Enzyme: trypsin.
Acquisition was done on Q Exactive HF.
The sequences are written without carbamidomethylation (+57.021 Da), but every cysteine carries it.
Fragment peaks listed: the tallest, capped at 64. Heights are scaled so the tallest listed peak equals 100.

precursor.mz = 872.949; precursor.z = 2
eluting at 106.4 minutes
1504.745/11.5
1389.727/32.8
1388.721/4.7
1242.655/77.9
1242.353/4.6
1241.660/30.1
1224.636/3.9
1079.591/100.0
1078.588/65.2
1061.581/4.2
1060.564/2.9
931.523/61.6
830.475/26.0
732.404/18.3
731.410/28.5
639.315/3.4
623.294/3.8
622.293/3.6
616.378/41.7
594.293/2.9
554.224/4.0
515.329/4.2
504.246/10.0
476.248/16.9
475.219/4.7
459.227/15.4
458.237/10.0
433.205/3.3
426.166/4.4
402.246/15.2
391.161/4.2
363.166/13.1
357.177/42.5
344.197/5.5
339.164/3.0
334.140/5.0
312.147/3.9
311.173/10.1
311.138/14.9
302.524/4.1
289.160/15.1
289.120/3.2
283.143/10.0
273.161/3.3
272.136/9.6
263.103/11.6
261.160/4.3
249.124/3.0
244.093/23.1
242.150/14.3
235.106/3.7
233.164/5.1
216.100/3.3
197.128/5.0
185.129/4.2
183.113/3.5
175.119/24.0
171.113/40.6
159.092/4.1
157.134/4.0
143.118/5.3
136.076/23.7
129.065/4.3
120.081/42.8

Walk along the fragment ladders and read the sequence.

With m/z 872.949 and charge 2+, the precursor has a neutral mass of 1743.883 Da.

y ions, from the C-terminus, starting at water plus a proton (19.018):
y1 175.119: +156.101 = R
y2 289.160: +114.041 = N
y3 402.246: +113.086 = L/I
y4 515.329: +113.083 = L/I
y5 616.378: +101.049 = T
y6 731.410: +115.032 = D
y7 830.475: +99.065 = V
y8 931.523: +101.048 = T
y9 1078.588: +147.065 = F
y10 1241.660: +163.072 = Y
y11 1388.721: +147.061 = F
The whole peptide (MH+) lies 356.17 above the last y ion, matching an unresolved gap

b series (read from the N-terminus; start 1.007, a proton):
b2 171.113: +170.106 = a mass that would fit A + V, or G + L/I
b3 242.150: +71.037 = A
b4 357.177: +115.027 = D
b5 504.246: +147.069 = F

The steps fix <170.106>ADFYFTVDTLLNR, where a mass stands for residues that they leave open. Mass does not tell L from I, so L stands for either.

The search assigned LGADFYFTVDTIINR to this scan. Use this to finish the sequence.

LG accounts for the 170.106 gap (calc. 170.106).
Peptide mass: 1743.883 Da (calculated).

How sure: confident, 99%
Peaks accounted for: y9 at 1078.588; y8 at 931.523; Imm-F at 120.081; b4 at 357.177; y5 at 616.378; b2 at 171.113; y10 at 1241.660; y6 at 731.410; y7 at 830.475; y1 at 175.119; Imm-Y at 136.076; int(GAD) at 244.093; a5 at 476.248; y3 at 402.246; y2 at 289.160; int(FY) at 311.138; b3 at 242.150; int(DF) at 263.103; b5 at 504.246; int(FY-CO) at 283.143; y2-NH3 at 272.136; a2 at 143.118; int(ADF) at 334.140; y11 at 1388.721; int(DFY) at 426.166; int(GA) at 129.065; int(GADF) at 391.161; y4 at 515.329; y10-NH3 at 1224.636; int(DF-CO) at 235.106; int(FT) at 249.124; b4-H2O at 339.164